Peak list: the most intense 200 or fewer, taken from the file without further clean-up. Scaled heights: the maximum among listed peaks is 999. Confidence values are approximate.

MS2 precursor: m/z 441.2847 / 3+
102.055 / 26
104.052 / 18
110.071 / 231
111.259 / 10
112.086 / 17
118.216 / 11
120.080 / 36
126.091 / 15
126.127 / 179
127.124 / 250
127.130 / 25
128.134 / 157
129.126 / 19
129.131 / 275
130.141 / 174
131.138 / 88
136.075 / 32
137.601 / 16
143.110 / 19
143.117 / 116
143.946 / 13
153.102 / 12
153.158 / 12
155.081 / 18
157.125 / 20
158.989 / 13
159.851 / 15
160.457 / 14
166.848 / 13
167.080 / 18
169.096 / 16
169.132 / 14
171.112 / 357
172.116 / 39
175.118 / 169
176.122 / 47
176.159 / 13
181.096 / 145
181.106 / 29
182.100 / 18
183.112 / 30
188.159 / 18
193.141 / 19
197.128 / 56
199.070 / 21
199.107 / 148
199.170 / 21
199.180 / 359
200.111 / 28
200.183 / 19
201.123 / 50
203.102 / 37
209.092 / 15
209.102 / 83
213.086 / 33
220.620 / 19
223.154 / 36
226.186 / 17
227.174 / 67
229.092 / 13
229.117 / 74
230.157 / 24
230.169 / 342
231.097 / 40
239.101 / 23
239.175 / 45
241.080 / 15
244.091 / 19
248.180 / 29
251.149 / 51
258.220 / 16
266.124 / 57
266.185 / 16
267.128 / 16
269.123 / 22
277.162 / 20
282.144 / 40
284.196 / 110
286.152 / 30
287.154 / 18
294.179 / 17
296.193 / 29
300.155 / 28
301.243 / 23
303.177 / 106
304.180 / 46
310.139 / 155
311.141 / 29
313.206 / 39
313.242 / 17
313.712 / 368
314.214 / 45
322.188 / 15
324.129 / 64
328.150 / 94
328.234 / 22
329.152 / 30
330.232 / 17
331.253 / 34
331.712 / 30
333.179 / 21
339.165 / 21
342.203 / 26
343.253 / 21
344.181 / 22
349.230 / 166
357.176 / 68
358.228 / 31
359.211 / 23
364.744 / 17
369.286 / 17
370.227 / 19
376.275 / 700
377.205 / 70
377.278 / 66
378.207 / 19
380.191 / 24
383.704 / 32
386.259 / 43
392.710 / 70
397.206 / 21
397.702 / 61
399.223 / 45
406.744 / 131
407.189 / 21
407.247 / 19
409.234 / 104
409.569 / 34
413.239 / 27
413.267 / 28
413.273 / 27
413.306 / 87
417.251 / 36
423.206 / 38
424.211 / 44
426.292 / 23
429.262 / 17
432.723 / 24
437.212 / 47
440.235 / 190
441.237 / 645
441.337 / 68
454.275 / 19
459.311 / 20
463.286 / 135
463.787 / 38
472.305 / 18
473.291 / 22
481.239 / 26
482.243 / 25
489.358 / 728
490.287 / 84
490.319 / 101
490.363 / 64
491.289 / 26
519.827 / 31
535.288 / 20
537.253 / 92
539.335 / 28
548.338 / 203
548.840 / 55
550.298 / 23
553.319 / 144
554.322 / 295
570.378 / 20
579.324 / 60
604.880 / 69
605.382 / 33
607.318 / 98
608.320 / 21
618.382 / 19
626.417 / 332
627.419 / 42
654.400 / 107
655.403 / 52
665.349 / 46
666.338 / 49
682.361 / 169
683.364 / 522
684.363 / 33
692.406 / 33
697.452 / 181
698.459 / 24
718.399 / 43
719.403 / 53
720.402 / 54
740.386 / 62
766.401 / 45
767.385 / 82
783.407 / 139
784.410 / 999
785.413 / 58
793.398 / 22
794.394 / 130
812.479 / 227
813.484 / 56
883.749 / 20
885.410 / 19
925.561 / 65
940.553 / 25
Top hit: ILGLLDAHLK[+229.1629] - confident, 99%
Molecular formula: C59[13C]4H109N14[15N]O15; Calculated mass: 1320.8332 Da; Matched intensity: 41%; Bonds covered: 9 of 9; Observed mass: 1320.832 Da
Assigned peaks:
| m/z | ion |
|---|---|
| 110.071 | imm H |
| 126.127 | reporter |
| 127.124 | reporter |
| 127.130 | reporter |
| 128.134 | reporter |
| 129.126 | reporter |
| 129.131 | reporter |
| 130.141 | reporter |
| 131.138 | reporter |
| 199.180 | a2 |
| 200.183 | a2 13C |
| 227.174 | b2 |
| 230.169 | whole tag |
| 266.185 | b3-H2O |
| 284.196 | b3 |
| 300.155 | internal LDA |
| 313.712 | y3 2+ |
| 314.214 | y3 2+ 13C |
| 322.188 | internal AHL |
| 324.129 | internal DAH |
| 342.203 | internal LLD |
| 349.230 | y4 2+ |
| 376.275 | y1 |
| 377.278 | y1 13C |
| 399.223 | internal GLLD |
| 406.744 | y5 2+ |
| 407.247 | y5 2+ 13C |
| 413.239 | internal LLDA |
| 437.212 | internal LDAH |
| 463.286 | y6 2+ |
| 463.787 | y6 2+ 13C |
| 489.358 | y2 |
| 490.363 | y2 13C |
| 519.827 | y7 2+ |
| 539.335 | y8-H2O 2+ |
| 548.338 | y8 2+ |
| 548.840 | y8 2+ 13C |
| 604.880 | y9 2+ |
| 605.382 | y9 2+ 13C |
| 626.417 | y3 |
| 627.419 | y3 13C |
| 697.452 | y4 |
| 698.459 | y4 13C |
| 812.479 | y5 |
| 813.484 | y5 13C |
| 925.561 | y6 |

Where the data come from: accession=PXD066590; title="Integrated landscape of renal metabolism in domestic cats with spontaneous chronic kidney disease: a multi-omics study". The specimen is from Felis catus. Recorded for this sample: material: kidney cortex. The enzyme used for digestion was trypsin. The peptides were measured on Orbitrap Fusion Lumos.